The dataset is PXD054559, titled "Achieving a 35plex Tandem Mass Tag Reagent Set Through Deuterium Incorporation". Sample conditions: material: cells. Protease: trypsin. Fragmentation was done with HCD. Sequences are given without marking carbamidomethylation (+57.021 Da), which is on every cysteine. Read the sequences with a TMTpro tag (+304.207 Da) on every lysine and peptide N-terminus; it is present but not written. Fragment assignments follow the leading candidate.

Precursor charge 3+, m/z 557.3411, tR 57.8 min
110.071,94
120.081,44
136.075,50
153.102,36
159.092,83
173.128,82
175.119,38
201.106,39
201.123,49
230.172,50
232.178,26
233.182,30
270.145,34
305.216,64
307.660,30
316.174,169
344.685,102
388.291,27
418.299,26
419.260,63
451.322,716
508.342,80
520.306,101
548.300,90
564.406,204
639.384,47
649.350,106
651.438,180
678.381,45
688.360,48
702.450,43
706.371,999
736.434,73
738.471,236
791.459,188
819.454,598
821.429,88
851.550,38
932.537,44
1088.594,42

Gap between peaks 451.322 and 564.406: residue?
Taking the difference yields 113.084, in agreement with leucine or isoleucine (L/I), residue mass 113.084.

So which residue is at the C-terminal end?
Lysine, i.e. K.

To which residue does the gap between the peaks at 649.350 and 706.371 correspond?
The gap comes to 57.021. The residue that fits is glycine (G), residue mass 57.021.

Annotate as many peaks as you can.
173.128 [internal LS-CO], 201.123 [internal LS], 305.216 [whole tag], 419.260 [b1+], 451.322 [y1+], 520.306 [a2+], 548.300 [b2+], 564.406 [y2+], 649.350 [b3+], 651.438 [y3+], 688.360 [b4-H2O+], 706.371 [b4+], 738.471 [y4+], 791.459 [a5+], 819.454 [b5+], 851.550 [y5+], 932.537 [b6+], 1088.594 [b8-H2O+]

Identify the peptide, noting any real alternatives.
  NETGLLSSIK (90%)

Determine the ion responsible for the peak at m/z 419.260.
The ion b1+ gives the peak at m/z 419.260; it corresponds to the first residue (N), charge 1+.

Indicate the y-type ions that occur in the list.
y1, y2, y3, y4 and y5.